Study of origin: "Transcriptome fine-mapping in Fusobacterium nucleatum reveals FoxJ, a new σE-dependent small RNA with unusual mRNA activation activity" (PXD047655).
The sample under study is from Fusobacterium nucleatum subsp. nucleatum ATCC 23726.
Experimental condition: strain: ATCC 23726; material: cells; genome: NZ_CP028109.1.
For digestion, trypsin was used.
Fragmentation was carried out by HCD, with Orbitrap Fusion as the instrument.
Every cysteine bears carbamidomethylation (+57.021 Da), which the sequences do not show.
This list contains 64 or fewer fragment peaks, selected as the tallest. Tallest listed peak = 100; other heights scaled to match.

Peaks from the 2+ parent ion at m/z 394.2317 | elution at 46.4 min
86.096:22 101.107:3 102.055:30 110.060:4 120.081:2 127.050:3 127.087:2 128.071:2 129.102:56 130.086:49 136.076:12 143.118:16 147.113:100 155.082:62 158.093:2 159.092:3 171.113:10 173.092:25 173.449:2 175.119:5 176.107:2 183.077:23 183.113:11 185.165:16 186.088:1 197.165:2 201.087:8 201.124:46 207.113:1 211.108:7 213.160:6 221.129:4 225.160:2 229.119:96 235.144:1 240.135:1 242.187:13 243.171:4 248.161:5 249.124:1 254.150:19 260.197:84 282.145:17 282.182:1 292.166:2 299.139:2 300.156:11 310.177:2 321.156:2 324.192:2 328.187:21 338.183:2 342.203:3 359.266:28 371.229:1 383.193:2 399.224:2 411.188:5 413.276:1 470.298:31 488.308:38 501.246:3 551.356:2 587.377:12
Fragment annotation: 147.11 = y1 +K, 260.20 = y2 +L, 359.27 = y3 +V, 488.31 = y4 +E, 587.38 = y5 +V, 201.09 = b2 +EA, 300.16 = b3 +V, 129.10 = y1-18, 130.09 = y1-17, 242.19 = y2-18, 243.17 = y2-17, 470.30 = y4-18, 183.08 = b2-18, 282.15 = b3-18, 411.19 = b4-18, 102.06 = a1, 173.09 = a2, 143.12 = int. AV-28, 171.11 = int. AV, 185.17 = int. VL-28, 201.12 = int. VE-28, 211.11 = int. VE-18, 213.16 = int. VL, 229.12 = int. VE, 310.18 = int. VEV-18, 324.19 = int. EVL-18, 328.19 = int. VEV, 342.20 = int. EVL, 399.22 = int. AVEV, 86.10 = L/I immonium, 101.11 = K immonium
Best candidate: EAVEVLK
Probability: 0.99
PTMs: none | Monoisotopic mass: 786.4487 Da | Mass error: +0.2 ppm | Backbone bonds with an ion: 5 of 6 | Protein match: Chaperonin GroEL (groEL, Q8R5X7)